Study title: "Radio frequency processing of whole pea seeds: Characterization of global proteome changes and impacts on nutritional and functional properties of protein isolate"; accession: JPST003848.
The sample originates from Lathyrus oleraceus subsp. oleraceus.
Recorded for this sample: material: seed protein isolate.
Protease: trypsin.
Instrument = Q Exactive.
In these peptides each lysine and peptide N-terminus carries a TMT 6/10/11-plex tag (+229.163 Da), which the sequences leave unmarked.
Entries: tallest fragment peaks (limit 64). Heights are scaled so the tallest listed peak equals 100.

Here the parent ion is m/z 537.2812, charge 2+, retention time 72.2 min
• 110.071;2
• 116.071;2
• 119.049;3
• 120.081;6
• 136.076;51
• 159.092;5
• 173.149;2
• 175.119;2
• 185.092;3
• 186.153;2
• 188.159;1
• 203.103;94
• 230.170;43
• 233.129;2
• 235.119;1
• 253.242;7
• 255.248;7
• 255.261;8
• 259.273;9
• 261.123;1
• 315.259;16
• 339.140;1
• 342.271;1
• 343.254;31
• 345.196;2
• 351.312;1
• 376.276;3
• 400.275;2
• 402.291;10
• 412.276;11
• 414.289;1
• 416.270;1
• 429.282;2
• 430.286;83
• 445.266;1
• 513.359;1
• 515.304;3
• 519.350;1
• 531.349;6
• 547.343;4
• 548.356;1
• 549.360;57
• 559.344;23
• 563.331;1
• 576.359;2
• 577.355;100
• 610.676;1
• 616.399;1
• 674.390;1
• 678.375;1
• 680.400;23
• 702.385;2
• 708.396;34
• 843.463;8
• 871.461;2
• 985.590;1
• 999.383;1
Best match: LSFMYPS
Match probability: 85%
Mods: only the fixed ones
Molecular formula: C48[13C]4H77N8[15N]O13S
Calculated monoisotopic mass: 1072.5466 Da
Precursor mass error: +1.2 ppm
Matched intensity: 86%
Bonds covered: 5 of 6
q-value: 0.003
Protein match: thioredoxin-dependent peroxiredoxin (KIW84_072235, A0A9D4ZWX1)
Location: 150-156
Neutral mass: 1072.548 Da
Specificity: one end was not made by the enzyme
Interpreted peaks: 203.103 (y2); 343.254 (b1); 430.286 (b2); 577.355 (b3); 708.396 (b4); 871.461 (b5); 185.092 (y2-H2O); 412.276 (b2-H2O); 559.344 (b3-H2O); 315.259 (a1); 402.291 (a2); 549.360 (a3); 680.400 (a4); 843.463 (a5); 233.129 (YP-CO internal); 261.123 (YP internal); 120.081 (imm(F)); 136.076 (imm(Y)); 230.170 (whole tag)